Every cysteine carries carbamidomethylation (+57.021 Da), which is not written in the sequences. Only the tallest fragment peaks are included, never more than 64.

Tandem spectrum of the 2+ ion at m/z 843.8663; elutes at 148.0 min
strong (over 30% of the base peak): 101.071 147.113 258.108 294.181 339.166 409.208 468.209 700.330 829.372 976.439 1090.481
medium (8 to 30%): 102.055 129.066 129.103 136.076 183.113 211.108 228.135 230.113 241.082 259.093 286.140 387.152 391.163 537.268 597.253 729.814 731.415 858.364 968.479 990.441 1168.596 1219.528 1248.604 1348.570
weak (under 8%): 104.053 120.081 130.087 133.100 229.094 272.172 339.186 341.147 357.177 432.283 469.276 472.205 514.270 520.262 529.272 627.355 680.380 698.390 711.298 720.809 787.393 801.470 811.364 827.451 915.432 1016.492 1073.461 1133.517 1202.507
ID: (-17.03)-QVQEENFEYQDFK
Assignment confidence: 0.99
Modifications: cyclisation to pyroglutamate on the N-terminus
Formula: C76H103N17O27
Monoisotopic mass: 1685.7209 Da
Precursor mass error: -1.7 ppm
Explained intensity: 80%
Backbone bonds with an ion: 11 of 12
Protein: Kinesin-like protein KIF14 (KIF14, Q15058)
Position in protein: 1482-1494
Observed mass: 1685.718 Da
Annotated peaks: 101.071 Q immonium | 102.055 E immonium | 120.081 F immonium | 129.103 y1-H2O | 130.087 y1-NH3 | 136.076 Y immonium | 147.113 y1 | 183.113 a2 | 211.108 b2 | 228.135 int(VQ) | 230.113 int(QE-CO) | 241.082 int(EE-H2O) | 258.108 int(QE) | 259.093 int(EE) | 294.181 y2 | 339.166 b3 | 357.177 int(VQE) | 387.152 int(QEE) | 391.163 int(ENF) | 409.208 y3 | 468.209 b4 | 537.268 y4 | 597.253 b5 | 700.330 y5 | 711.298 b6 | 729.814 y11-H2O++ | 811.364 y6-H2O | 829.372 y6 | 858.364 b7 | 976.439 y7 | 1073.461 y8-NH3 | 1090.481 y8 | 1202.507 y9-NH3 | 1219.528 y9 | 1348.570 y10

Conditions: Sample from Homo sapiens. Recorded for this sample: material: cells; strain: 143B.TK- and its rho0 derivative (mixed); method: SILAC labelling, Q Exactive; silac mix: rho0 cells versus parental 143B.TK- cells. Digestion of the proteins employed trypsin. Fragmentation = HCD.